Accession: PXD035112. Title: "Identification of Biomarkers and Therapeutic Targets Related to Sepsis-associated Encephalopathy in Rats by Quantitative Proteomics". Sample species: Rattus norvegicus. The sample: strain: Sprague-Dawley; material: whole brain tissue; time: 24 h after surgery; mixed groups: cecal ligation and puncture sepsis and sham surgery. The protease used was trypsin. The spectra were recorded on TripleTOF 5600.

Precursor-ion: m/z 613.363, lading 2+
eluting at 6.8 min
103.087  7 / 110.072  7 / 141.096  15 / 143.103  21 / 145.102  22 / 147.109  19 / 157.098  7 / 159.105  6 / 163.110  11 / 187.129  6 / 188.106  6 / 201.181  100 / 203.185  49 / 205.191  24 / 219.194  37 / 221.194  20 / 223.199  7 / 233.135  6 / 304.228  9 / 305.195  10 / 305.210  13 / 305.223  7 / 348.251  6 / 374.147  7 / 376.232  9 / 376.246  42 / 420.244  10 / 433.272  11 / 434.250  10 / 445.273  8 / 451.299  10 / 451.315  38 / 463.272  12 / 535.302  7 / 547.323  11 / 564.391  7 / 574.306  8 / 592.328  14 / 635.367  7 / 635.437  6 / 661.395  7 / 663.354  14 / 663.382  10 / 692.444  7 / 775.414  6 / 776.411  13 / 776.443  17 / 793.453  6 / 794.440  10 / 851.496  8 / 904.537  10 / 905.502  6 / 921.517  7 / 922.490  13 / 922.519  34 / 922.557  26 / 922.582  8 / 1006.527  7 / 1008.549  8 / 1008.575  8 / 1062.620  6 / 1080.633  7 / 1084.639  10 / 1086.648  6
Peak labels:
451.315,y1
420.244,b1
661.395,b4
775.414,b6
305.210,tag ion
Sequences that fit: {"[+304.2054]-DAGLGGK[+304.2054]": "85%"}
PTMs: an iTRAQ 8-plex tag on the N-terminus and an iTRAQ 8-plex tag on K7; Molecular formula: C39[13C]14H92N14[15N]2O16; Theoretical neutral mass: 1224.7288 Da; Bond coverage: 3 of 6; Protein's organism: Rattus norvegicus; Neutral mass: 1224.711 Da